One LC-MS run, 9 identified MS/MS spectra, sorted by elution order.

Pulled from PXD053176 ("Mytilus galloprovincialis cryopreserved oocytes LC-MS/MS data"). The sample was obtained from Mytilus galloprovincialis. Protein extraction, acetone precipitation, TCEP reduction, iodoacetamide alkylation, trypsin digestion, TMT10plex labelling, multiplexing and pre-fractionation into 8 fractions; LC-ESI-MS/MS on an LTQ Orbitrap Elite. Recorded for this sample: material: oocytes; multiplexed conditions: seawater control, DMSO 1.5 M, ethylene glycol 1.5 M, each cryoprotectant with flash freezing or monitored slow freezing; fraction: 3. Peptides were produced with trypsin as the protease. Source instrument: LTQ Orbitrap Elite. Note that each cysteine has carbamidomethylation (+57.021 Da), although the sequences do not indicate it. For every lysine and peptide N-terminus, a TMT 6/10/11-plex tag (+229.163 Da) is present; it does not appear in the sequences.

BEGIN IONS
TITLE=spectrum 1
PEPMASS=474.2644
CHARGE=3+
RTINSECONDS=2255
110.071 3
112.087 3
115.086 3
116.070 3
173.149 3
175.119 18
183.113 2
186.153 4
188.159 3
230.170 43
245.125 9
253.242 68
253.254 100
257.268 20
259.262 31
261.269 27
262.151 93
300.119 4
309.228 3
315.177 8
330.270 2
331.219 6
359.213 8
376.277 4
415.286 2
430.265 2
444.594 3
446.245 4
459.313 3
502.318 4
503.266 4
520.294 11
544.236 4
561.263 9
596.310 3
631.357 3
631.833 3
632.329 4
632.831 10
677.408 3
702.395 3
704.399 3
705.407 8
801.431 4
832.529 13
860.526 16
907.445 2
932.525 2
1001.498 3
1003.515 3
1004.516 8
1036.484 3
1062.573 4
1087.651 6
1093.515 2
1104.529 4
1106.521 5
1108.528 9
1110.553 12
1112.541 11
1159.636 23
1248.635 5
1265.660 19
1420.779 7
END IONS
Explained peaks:
| m/z | ion |
|---|---|
| 112.087 | immonium R-NH3 |
| 175.119 | y1 |
| 230.170 | intact tag |
| 245.125 | y2-NH3 |
| 262.151 | y2 |
| 300.119 | internal PSD |
| 331.219 | a1 |
| 359.213 | b1 |
| 446.245 | b2 |
| 502.318 | internal SGK |
| 503.266 | b3 |
| 544.236 | y5-NH3 |
| 561.263 | y5 |
| 832.529 | a4 |
| 860.526 | b4 |
| 1062.573 | y8 |
| 1159.636 | b7 |
| 1420.779 | p |
Leading candidate: ESGKPSDSR [0.99]
PTMs: only the fixed ones

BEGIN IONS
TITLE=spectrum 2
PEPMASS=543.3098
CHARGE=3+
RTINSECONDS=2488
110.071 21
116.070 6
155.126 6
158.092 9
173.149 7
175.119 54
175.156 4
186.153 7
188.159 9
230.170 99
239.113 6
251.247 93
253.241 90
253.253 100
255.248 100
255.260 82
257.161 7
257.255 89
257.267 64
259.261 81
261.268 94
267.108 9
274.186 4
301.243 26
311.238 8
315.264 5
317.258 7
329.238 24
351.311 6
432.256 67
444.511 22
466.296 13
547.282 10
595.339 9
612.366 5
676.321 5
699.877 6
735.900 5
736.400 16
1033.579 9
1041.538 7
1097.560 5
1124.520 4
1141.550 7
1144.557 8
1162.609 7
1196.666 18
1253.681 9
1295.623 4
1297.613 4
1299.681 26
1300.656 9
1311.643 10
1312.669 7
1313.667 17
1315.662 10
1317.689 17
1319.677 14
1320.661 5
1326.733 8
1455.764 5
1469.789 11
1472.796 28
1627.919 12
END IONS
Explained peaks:
| m/z | ion |
|---|---|
| 110.071 | immonium H |
| 158.092 | y1-NH3 |
| 175.119 | y1 |
| 230.170 | intact tag |
| 257.161 | y2-NH3 |
| 274.186 | y2 |
| 301.243 | a1 |
| 329.238 | b1 |
| 432.256 | y4 |
| 466.296 | b2 |
| 547.282 | y5 |
| 595.339 | b3 |
| 676.321 | y6 |
| 1033.579 | y7 |
| 1196.666 | b6 |
| 1253.681 | b7 |
| 1299.681 | y9 |
| 1627.919 | p |
Leading candidate: VHEKEDGTVR [0.99]
PTMs: only the fixed ones

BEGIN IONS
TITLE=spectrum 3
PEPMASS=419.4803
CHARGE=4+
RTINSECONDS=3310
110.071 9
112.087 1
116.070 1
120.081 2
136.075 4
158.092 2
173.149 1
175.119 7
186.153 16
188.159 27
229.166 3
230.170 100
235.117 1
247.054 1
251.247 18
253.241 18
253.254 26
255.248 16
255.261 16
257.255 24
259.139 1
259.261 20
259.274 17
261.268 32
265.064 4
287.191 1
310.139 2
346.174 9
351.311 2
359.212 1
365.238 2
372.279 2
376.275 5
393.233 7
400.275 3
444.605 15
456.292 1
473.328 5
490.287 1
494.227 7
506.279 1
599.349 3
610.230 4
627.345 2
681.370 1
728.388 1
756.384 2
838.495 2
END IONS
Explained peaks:
| m/z | ion |
|---|---|
| 110.071 | immonium H |
| 136.075 | immonium Y |
| 230.170 | intact tag |
| 365.238 | a1 |
| 376.275 | y1 |
| 393.233 | b1 |
| 473.328 | y2 |
| 490.287 | b2 |
| 599.349 | a3 |
| 627.345 | b3 |
| 728.388 | a4 |
| 756.384 | b4 |
Leading candidate: YPHEHPPDPK [0.90]
PTMs: only the fixed ones

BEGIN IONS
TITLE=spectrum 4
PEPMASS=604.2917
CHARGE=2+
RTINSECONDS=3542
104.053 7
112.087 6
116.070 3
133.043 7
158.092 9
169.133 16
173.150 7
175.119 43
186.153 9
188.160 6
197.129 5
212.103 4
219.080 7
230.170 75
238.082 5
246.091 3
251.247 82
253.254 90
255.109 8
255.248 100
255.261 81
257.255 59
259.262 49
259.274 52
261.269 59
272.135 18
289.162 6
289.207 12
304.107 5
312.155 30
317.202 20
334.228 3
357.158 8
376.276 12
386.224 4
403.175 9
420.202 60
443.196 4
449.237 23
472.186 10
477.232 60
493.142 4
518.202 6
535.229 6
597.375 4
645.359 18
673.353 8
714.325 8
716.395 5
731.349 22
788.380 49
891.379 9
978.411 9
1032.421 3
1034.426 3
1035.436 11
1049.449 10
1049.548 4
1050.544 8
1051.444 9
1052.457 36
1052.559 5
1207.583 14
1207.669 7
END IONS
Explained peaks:
| m/z | ion |
|---|---|
| 104.053 | immonium M |
| 112.087 | immonium R-NH3 |
| 133.043 | immonium C(cam) |
| 158.092 | y1-NH3 |
| 175.119 | y1 |
| 230.170 | intact tag |
| 272.135 | y2-NH3 |
| 289.162 | y2 |
| 289.207 | a1 |
| 312.155 | internal PVD |
| 317.202 | b1 |
| 357.158 | internal CPV |
| 403.175 | y3-NH3 |
| 420.202 | y3 |
| 443.196 | internal PVDM |
| 449.237 | a2 |
| 472.186 | internal CPVD |
| 477.232 | b2 |
| 518.202 | y4-NH3 |
| 535.229 | y4 |
| 645.359 | a4 |
| 673.353 | b4 |
| 714.325 | y6-NH3 |
| 731.349 | y6 |
| 788.380 | b5 |
| 891.379 | y7 |
| 1207.583 | p |
Leading candidate: SCPVDMNR [0.99]
PTMs: only the fixed ones

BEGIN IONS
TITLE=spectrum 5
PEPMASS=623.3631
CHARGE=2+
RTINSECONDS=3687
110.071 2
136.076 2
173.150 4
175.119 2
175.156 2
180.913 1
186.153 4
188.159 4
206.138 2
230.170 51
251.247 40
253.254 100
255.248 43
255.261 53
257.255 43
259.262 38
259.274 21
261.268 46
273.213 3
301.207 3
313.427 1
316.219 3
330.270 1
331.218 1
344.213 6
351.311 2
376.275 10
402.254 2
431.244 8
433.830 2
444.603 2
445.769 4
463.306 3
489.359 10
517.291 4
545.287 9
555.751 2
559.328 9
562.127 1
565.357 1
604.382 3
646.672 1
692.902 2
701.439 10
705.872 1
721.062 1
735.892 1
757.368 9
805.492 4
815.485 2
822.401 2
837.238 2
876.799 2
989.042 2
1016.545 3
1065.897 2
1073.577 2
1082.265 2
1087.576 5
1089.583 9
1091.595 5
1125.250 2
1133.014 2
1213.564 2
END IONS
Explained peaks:
| m/z | ion |
|---|---|
| 230.170 | intact tag |
| 316.219 | a1 |
| 344.213 | b1 |
| 376.275 | y1 |
| 431.244 | b2 |
| 489.359 | y2 |
| 517.291 | a3 |
| 545.287 | b3 |
| 604.382 | y3 |
| 701.439 | y4 |
| 757.368 | b5 |
| 815.485 | y5 |
Leading candidate: NSNPDLK [0.90]
PTMs: only the fixed ones

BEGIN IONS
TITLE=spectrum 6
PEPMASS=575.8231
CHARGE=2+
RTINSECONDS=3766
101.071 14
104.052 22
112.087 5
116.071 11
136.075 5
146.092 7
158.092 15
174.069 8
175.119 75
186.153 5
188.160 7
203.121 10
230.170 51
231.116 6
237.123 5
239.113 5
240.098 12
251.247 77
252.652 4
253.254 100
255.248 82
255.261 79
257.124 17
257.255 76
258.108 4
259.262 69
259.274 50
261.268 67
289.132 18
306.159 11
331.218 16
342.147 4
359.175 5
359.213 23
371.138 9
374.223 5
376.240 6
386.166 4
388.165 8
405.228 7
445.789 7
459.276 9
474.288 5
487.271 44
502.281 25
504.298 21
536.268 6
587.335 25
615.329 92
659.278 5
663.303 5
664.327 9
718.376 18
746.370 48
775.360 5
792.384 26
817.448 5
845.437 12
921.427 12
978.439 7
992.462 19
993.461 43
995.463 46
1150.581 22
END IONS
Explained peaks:
| m/z | ion |
|---|---|
| 101.071 | immonium Q |
| 112.087 | immonium R-NH3 |
| 136.075 | immonium Y |
| 158.092 | y1-NH3 |
| 175.119 | y1 |
| 230.170 | intact tag |
| 374.223 | b2 |
| 474.288 | a3 |
| 502.281 | b3 |
Leading candidate: GSQPLTYR [0.90]
PTMs: only the fixed ones
Likely also present: EQQMVMR/2 at m/z 575.80, with y2 306.159, y3 405.228, b2 487.271, y4 536.268, b3 615.329, y5 664.327, b4 746.370, y6 792.384, b5 845.437

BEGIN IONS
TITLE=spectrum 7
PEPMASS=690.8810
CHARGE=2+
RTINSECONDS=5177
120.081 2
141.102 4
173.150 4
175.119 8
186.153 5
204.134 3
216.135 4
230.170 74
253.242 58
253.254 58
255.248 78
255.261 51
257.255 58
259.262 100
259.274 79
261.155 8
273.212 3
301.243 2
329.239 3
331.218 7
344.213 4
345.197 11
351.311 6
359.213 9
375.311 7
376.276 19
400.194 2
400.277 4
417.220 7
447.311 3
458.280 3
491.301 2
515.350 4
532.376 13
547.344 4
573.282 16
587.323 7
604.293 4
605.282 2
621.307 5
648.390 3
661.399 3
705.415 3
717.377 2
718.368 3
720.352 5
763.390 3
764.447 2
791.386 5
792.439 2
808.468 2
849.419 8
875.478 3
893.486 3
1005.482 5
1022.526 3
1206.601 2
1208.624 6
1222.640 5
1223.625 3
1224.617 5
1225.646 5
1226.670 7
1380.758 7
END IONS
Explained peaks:
| m/z | ion |
|---|---|
| 120.081 | immonium F |
| 230.170 | intact tag |
| 344.213 | b1 |
| 376.276 | y1 |
| 491.301 | y2 |
| 573.282 | b3 |
| 720.352 | b4 |
| 763.390 | a5 |
| 791.386 | b5 |
| 808.468 | y5 |
| 1005.482 | b7 |
| 1380.758 | p |
Leading candidate: NNDFAVDK [0.90]
PTMs: only the fixed ones

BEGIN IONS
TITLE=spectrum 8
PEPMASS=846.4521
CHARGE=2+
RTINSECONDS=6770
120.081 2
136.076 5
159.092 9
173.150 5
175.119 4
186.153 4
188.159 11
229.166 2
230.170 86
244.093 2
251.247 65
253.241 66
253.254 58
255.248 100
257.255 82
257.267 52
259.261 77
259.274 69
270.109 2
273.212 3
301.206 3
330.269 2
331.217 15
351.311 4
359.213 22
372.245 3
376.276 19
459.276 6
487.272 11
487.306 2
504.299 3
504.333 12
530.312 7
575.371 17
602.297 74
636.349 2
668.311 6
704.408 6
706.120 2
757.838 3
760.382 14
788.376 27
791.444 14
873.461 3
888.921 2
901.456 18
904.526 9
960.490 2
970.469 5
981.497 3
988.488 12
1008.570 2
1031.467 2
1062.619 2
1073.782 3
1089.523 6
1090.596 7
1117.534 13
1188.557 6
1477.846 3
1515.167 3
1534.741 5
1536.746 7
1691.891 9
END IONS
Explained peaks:
| m/z | ion |
|---|---|
| 159.092 | immonium W |
| 230.170 | intact tag |
| 331.217 | a1 |
| 359.213 | b1 |
| 376.276 | y1 |
| 459.276 | a2 |
| 487.272 | b2 |
| 487.306 | y2-NH3 |
| 504.333 | y2 |
| 575.371 | y3 |
| 602.297 | b3 |
| 704.408 | y4 |
| 760.382 | a4 |
| 788.376 | b4 |
| 791.444 | y5 |
| 873.461 | a5 |
| 901.456 | b5 |
| 904.526 | y6 |
| 960.490 | a6 |
| 970.469 | b6-H2O |
| 988.488 | b6 |
| 1090.596 | y7 |
| 1117.534 | b7 |
| 1188.557 | b8 |
| 1691.891 | p |
Leading candidate: EQDWLSEAQK [0.99]
PTMs: only the fixed ones

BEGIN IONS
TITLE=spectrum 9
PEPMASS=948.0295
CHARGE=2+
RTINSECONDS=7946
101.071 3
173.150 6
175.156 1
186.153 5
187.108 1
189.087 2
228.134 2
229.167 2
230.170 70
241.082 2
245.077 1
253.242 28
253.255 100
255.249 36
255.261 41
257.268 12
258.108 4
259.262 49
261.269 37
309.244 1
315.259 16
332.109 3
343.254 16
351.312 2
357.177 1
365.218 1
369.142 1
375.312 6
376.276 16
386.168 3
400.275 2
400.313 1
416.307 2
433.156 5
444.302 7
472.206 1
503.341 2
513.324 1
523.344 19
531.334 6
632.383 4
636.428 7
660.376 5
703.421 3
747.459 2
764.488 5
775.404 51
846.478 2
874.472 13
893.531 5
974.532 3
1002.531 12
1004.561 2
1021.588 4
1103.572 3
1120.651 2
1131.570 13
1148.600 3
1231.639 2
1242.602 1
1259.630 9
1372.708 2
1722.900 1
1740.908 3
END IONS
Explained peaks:
| m/z | ion |
|---|---|
| 101.071 | immonium Q |
| 230.170 | intact tag |
| 315.259 | a1 |
| 332.109 | internal SED |
| 343.254 | b1 |
| 357.177 | internal VQE |
| 376.276 | y1 |
| 386.168 | internal QEQ |
| 416.307 | a2 |
| 433.156 | internal TSED |
| 444.302 | b2 |
| 472.206 | internal EDVQ |
| 503.341 | a3 |
| 513.324 | b3-H2O |
| 523.344 | y2 |
| 531.334 | b3 |
| 632.383 | a4 |
| 636.428 | y3 |
| 660.376 | b4 |
| 747.459 | y4-NH3 |
| 764.488 | y4 |
| 775.404 | b5 |
| 846.478 | a6 |
| 874.472 | b6 |
| 893.531 | y5 |
| 974.532 | a7 |
| 1002.531 | b7 |
| 1004.561 | y6-NH3 |
| 1021.588 | y6 |
| 1103.572 | a8 |
| 1120.651 | y7 |
| 1131.570 | b8 |
| 1231.639 | a9 |
| 1242.602 | b9-NH3 |
| 1259.630 | b9 |
| 1372.708 | b10 |
Leading candidate: LTSEDVQEQIFK [0.99]
PTMs: only the fixed ones